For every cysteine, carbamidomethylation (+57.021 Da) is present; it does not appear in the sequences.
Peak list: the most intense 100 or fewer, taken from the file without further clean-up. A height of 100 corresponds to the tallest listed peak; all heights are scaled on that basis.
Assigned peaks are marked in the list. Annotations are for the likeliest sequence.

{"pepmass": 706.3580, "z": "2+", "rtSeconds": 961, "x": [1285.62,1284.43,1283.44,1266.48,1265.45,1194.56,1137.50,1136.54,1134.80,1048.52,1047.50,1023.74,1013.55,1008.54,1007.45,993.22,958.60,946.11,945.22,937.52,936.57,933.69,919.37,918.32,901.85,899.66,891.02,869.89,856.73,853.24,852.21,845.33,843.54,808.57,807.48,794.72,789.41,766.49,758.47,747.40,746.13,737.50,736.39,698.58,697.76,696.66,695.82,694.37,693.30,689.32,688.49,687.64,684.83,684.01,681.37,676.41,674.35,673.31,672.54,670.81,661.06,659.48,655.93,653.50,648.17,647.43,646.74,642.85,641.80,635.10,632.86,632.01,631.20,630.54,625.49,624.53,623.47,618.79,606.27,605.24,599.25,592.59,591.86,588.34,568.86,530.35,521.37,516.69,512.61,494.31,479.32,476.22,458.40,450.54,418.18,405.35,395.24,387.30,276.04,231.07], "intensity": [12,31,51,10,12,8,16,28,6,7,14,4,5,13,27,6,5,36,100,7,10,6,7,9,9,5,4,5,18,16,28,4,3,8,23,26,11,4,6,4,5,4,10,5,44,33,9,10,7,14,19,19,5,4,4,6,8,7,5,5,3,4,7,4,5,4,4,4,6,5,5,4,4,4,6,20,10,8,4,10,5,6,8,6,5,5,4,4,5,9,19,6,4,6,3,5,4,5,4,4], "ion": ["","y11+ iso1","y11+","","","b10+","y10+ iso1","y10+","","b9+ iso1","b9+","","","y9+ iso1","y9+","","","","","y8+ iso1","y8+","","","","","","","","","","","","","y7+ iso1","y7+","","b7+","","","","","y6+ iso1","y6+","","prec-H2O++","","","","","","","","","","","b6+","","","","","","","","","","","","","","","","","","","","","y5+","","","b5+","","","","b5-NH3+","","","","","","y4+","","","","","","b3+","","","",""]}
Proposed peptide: KFEAEAIEEFAK - confident
PTMs: none; Chemical formula: C65H98N14O21; Monoisotopic mass: 1410.7031 Da; Share of listed intensity explained: 34%; Backbone bonds with an ion: 10 of 11

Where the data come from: The proteins had been digested by trypsin. These spectra were measured on LTQ Orbitrap. Fragment masses are of low resolution, good to about 0.5 m/z.